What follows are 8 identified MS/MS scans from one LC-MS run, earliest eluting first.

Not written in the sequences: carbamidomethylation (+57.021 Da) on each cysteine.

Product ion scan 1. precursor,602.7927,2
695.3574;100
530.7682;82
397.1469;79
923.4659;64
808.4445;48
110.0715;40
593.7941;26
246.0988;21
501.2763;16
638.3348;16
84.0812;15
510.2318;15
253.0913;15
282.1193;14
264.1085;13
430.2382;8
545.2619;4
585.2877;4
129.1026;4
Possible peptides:
* GSHDIGHATGPR, 99%
Elemental formula: C49H77N19O17
Mass error: -3.0 ppm
Explained intensity: 92%
Bond coverage: 7 of 11
From protein: Isoleucine--tRNA ligase (ileS, Q88Q92)
Residues whose order the peaks leave open: G1-S2, T9-R12
Fragment matches:
- imm(H), 110.0715
- int(HD), 253.0913
- b3-H2O, 264.1085
- b3, 282.1193
- b4, 397.1469
- y4, 430.2382
- y5, 501.2763
- b5, 510.2318
- y10++, 530.7682
- precursor-H2O++, 593.7941
- y6, 638.3348
- y7, 695.3574
- y8, 808.4445
- y9, 923.4659

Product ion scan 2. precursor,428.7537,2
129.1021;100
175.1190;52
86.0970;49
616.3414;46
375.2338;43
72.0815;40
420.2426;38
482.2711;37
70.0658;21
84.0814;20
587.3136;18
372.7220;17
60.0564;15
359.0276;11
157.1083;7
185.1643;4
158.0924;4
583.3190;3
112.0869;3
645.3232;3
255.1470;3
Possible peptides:
* RLPDTVR, 98%
Elemental formula: C36H65N13O11
Mass error: +0.2 ppm
Explained intensity: 59%
Bond coverage: 4 of 6
From protein: Lipoprotein (PP_1325, Q88N87)
Residues whose order the peaks leave open: R1-L2, P3-D4
Fragment matches:
- imm(P), 70.0658
- imm(V), 72.0815
- imm(L/I), 86.0970
- imm(R-NH3), 112.0869
- y1-H2O, 157.1083
- y1-NH3, 158.0924
- y1, 175.1190
- y3, 375.2338
- precursor-NH3++, 420.2426
- b4, 482.2711
- b5, 583.3190
- y5, 587.3136

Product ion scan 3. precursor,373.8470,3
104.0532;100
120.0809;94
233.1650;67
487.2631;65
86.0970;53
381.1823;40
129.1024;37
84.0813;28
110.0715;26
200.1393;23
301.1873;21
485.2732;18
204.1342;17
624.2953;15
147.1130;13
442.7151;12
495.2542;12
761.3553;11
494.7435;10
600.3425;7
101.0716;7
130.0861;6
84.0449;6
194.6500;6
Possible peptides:
* MNLHEYQGK, 99%
Elemental formula: C48H74N14O15S
Mass error: +1.2 ppm
Explained intensity: 55%
Bond coverage: 6 of 8
From protein: Succinate--CoA ligase [ADP-forming] subunit beta (sucC, Q88FB2)
Residues whose order the peaks leave open: N2-L3, Y6-Q7
Fragment matches:
- imm(E-H2O), 84.0449
- imm(K-NH3), 84.0813
- imm(L/I), 86.0970
- imm(Q), 101.0716
- imm(M), 104.0532
- imm(H), 110.0715
- y1-H2O, 129.1024
- y1-NH3, 130.0861
- y1, 147.1130
- y2, 204.1342
- y6++, 381.1823
- y8++, 494.7435
- y4, 495.2542
- y5, 624.2953
- y6, 761.3553

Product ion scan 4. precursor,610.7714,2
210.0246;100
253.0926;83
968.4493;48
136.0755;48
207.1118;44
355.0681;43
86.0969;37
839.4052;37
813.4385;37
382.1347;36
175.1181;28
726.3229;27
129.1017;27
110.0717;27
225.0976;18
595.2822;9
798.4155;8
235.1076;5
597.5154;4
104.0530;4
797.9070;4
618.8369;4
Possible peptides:
* DHELMEAYGR, 99%
Elemental formula: C51H77N15O18S
Mass error: -0.8 ppm
Explained intensity: 67%
Bond coverage: 5 of 9
From protein: Phosphoserine phosphatase (PP_1721, Q88M53)
Residues whose order the peaks leave open: D1-H2, E6-G9
Fragment matches:
- imm(L/I), 86.0969
- imm(M), 104.0530
- imm(H), 110.0717
- imm(Y), 136.0755
- y1, 175.1181
- int(AY-CO), 207.1118
- a2, 225.0976
- int(AY), 235.1076
- b2, 253.0926
- b3, 382.1347
- y5, 595.2822
- y6, 726.3229
- y7, 839.4052
- y8, 968.4493

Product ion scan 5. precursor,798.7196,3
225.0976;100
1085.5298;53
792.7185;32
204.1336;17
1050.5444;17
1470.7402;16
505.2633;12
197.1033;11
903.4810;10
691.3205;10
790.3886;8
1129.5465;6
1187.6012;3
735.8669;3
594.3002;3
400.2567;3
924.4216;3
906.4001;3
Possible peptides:
* HSPSSVNSQPWHFIVADTAEGK, 90%
Elemental formula: C106H156N30O34
Mass error: -1.3 ppm
Explained intensity: 97%
Bond coverage: 9 of 21
From protein: 6,7-dihydropteridine reductase (nfnB, Q88K59)
Residues whose order the peaks leave open: H1-S2, P3-Q9, P10-W11, A16-D17, T18-E20, G21-K22
Fragment matches:
- a2, 197.1033
- y2, 204.1336
- b2, 225.0976
- y5, 505.2633
- y11++, 594.3002
- y7, 691.3205
- y13++, 735.8669
- y8, 790.3886
- precursor-H2O+++, 792.7185
- y9, 903.4810
- b9-H2O, 906.4001
- b9, 924.4216
- y10, 1050.5444
- y20++, 1085.5298
- y11, 1187.6012
- y13, 1470.7402

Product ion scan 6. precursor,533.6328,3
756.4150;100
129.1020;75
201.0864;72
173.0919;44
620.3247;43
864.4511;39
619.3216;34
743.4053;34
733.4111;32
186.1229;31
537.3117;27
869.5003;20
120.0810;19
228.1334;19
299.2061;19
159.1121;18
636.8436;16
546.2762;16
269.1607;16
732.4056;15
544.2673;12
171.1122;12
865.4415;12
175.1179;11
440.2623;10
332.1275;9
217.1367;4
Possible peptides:
* LGGVSMGKLPLGQWR, 99%
Elemental formula: C72H119N21O18S
Mass error: +0.2 ppm
Explained intensity: 32%
Bond coverage: 8 of 14
From protein: Dual-specificity RNA pseudouridine synthase RluF (PP_1191, Q88NL6)
Residues whose order the peaks leave open: S5-K8, P10-L11, G12-W14
Fragment matches:
- b2, 171.1122
- y1, 175.1179
- b3, 228.1334
- int(GKL), 299.2061
- y4, 546.2762
- y11++, 636.8436
- y14++, 743.4053
- y6, 756.4150
- y7, 869.5003

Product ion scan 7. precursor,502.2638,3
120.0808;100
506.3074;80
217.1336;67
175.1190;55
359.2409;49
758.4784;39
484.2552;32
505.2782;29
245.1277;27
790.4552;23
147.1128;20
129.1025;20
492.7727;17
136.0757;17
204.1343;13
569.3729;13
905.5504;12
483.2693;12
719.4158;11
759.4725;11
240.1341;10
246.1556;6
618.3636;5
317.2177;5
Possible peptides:
* GSDVNEIANVFLAR, 90%
Elemental formula: C65H105N19O22
Mass error: +0.9 ppm
Explained intensity: 48%
Bond coverage: 6 of 13
From protein: Alginate biosynthesis transcriptional regulatory protein AlgB (PP_4696, Q88DX2)
Residues whose order the peaks leave open: G1-I7, N9-V10
Fragment matches:
- imm(F), 120.0808
- y1, 175.1190
- y2, 246.1556
- y3, 359.2409
- y4, 506.3074
- y6, 719.4158
- y7, 790.4552

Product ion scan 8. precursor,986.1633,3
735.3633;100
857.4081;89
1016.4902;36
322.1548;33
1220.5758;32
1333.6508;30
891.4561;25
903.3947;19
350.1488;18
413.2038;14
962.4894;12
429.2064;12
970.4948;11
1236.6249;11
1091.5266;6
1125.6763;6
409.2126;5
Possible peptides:
* GMVNNKFNAFIMQKLEEAGVPTQFDK, 90%
Elemental formula: C132H206N34O39S2
Mass error: +2.0 ppm
Explained intensity: 48%
Bond coverage: 8 of 25
From protein: Phosphoribosylaminoimidazole-succinocarboxamide synthase (purC, Q88NG9)
Residues whose order the peaks leave open: G1-I11, M12-K14, G19-V20, P21-Q23, F24-K26
Fragment matches:
- y3, 409.2126
- y6, 735.3633
- y8, 891.4561
- y9, 962.4894
- y10, 1091.5266
- y11, 1220.5758
- b11, 1236.6249
- y12, 1333.6508

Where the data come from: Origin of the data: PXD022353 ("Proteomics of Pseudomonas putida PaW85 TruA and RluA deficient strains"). Organism of origin: Pseudomonas putida KT2440. Recorded for this sample: strain: PaW85 (KT2440 isogenic); material: whole cells; genotype: wild type; medium: M9 glucose + casamino acids; time: mid-log phase. Peptides were generated by digestion with trypsin. Instrument = LTQ Orbitrap XL.